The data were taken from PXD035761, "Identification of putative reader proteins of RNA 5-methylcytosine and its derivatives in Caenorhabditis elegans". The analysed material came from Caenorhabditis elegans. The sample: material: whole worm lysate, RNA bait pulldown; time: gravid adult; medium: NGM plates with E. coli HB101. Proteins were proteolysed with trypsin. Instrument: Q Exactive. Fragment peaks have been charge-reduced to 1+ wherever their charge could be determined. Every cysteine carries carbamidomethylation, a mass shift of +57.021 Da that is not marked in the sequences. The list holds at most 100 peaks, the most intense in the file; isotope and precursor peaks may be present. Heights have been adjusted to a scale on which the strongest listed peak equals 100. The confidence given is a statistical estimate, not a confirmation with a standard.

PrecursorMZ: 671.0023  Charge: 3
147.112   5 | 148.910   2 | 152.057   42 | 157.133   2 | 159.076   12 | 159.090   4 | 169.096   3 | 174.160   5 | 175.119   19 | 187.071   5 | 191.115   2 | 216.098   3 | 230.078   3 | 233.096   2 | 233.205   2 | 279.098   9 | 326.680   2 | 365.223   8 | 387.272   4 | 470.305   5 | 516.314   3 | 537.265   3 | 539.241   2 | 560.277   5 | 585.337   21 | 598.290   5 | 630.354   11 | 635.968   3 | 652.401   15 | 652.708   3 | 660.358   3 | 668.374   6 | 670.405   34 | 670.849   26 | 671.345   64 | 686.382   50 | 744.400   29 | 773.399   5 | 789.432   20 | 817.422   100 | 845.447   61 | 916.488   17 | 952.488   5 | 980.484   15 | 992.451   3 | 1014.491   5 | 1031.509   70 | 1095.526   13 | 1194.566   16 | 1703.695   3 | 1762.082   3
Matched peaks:
| m/z | ion |
|---|---|
| 175.12 | y1 |
| 387.27 | y3 |
| 516.31 | y4 |
| 630.35 | y5 |
| 744.40 | y6 |
| 845.45 | y7 |
| 916.49 | y8 |
| 1031.51 | y9 |
| 1194.57 | y10 |
| 470.31 | b4 |
| 585.34 | b5 |
| 686.38 | b6 |
| 817.42 | b7 |
| 980.48 | b8 |
| 1095.53 | b9 |
| 1014.49 | y9-NH3 |
| 668.37 | b6-H2O |
| 789.43 | a7 |
| 952.49 | a8 |
| 159.08 | int N[Deamidated]A-CO |
| 187.07 | int N[Deamidated]A |
| 216.10 | int TN |
| 233.10 | int TM |
| 279.10 | int YN[Deamidated] |
Top hit: TRIVDTMYN[Deamidated]ATNNELVR
Conf.: 99%
Chemical formula: C84H139N25O30S
Calculated monoisotopic mass: 2009.9840 Da
Mass error: +0.5 ppm
From protein: Small ribosomal subunit protein eS8 (rps-8, P48156)
Protein's organism: Caenorhabditis elegans
Measured neutral mass: 2009.985 Da